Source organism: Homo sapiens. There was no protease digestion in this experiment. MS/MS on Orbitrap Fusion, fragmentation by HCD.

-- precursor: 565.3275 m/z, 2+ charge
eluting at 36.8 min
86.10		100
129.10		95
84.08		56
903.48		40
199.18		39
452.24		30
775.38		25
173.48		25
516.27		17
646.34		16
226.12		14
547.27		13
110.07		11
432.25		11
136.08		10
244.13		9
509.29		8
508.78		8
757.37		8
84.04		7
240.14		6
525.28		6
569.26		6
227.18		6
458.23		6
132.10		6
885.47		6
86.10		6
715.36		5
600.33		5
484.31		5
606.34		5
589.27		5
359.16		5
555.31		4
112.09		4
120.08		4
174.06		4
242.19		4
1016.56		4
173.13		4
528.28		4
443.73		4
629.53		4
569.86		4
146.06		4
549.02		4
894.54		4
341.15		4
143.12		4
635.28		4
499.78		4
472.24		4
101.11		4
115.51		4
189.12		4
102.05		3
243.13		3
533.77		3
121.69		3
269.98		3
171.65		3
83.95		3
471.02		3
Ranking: {"IIKEVDKDGL": "high"}
Precursor error: +1.2 ppm
Matched intensity: 59%
Bond coverage: 8 of 9
Protein's organism: Homo sapiens
Observed mass: 1128.640 Da
Order not shown by the fragments: K7-D8
Fragment matches:
86.10		100 "immonium L/I"
129.10		95 "unknown"
84.08		56 "immonium K-NH3"
903.48		40 "y8"
199.18		39 "a2"
452.24		30 "y8²⁺"
775.38		25 "y7"
173.48		25 "unknown"
516.27		17 "unknown"
646.34		16 "y6"
226.12		14 "unknown"
547.27		13 "y5"
110.07		11 "unknown"
432.25		11 "y4"
136.08		10 "unknown"
244.13		9 "DK internal"
509.29		8 "y9²⁺ M+1"
508.78		8 "y9²⁺"
757.37		8 "y7-H2O"
84.04		7 "immonium E-H2O"
240.14		6 "unknown"
525.28		6 "unknown"
569.26		6 "unknown"
227.18		6 "b2"
458.23		6 "VDKD internal"
132.10		6 "y1"
885.47		6 "y8-H2O"
86.10		6 "unknown"
715.36		5 "unknown"
600.33		5 "unknown"
484.31		5 "b4"
606.34		5 "unknown"
589.27		5 "unknown"
359.16		5 "DKD internal"
555.31		4 "unknown"
112.09		4 "unknown"
120.08		4 "unknown"
174.06		4 "unknown"
242.19		4 "IK internal"
1016.56		4 "y9"
173.13		4 "unknown"
528.28		4 "unknown"
443.73		4 "y8-NH3²⁺"
629.53		4 "unknown"
569.86		4 "unknown"
146.06		4 "unknown"
549.02		4 "unknown"
894.54		4 "unknown"
341.15		4 "unknown"
143.12		4 "unknown"
635.28		4 "unknown"
499.78		4 "b9²⁺"
472.24		4 "KEVD internal"
101.11		4 "immonium K"
115.51		4 "unknown"
189.12		4 "y2"
102.05		3 "immonium E"
243.13		3 "unknown"
533.77		3 "unknown"
121.69		3 "unknown"
269.98		3 "unknown"
171.65		3 "unknown"
83.95		3 "unknown"
471.02		3 "unknown"